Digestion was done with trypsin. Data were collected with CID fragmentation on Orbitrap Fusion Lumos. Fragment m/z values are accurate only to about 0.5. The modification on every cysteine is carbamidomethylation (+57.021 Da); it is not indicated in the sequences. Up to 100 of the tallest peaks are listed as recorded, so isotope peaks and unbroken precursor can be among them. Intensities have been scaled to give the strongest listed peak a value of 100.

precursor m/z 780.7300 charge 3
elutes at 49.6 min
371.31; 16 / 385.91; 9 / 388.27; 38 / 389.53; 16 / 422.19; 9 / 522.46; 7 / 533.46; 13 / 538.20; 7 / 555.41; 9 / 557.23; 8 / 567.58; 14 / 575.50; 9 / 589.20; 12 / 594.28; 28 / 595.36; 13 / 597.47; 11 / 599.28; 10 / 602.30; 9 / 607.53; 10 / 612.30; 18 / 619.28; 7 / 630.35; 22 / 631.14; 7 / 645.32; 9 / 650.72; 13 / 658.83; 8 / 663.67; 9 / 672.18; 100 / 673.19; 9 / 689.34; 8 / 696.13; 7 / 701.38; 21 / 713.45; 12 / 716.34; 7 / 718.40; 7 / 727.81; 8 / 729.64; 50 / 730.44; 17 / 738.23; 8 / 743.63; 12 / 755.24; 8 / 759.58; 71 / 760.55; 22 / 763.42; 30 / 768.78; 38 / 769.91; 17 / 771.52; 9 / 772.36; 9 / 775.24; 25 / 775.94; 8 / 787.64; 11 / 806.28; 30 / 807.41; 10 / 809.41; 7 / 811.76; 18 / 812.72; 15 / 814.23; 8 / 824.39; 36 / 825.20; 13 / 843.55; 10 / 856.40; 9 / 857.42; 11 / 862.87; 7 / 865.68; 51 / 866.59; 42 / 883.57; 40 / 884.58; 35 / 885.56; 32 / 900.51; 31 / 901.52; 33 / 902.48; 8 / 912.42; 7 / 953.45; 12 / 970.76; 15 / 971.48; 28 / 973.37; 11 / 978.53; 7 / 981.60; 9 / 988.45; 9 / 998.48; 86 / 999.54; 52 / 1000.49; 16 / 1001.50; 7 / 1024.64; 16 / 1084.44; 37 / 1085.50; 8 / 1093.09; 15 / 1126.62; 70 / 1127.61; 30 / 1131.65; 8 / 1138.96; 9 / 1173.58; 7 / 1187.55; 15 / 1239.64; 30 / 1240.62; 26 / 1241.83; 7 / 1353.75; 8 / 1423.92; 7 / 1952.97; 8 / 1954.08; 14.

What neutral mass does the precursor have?
Applying (m/z − 1.00728) × 3 yields 2339.168 Da.

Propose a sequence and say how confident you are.
RITFSYDDAGLLAGAATNDGRR (very strong, 99%)

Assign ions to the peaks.
371.31 = b3, 388.27 = y3, 672.18 = y14++, 701.38 = y6-NH3, 718.40 = y6, 729.64 = y15++, 771.52 = y7-H2O, 843.55 = y8-NH3, 883.57 = b7, 900.51 = y9-NH3, 912.42 = y18++, 971.48 = y10-NH3, 988.45 = y10, 998.48 = b8, 999.54 = b8 iso1, 1126.62 = b10, 1127.61 = b10 iso1, 1239.64 = b11, 1240.62 = b11 iso1, 1423.92 = b13, 1952.97 = b19

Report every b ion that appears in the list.
b3, b7, b8, b10, b11, b13 and b19.

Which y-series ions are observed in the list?
y3, y6, y10, y14, y15 and y18.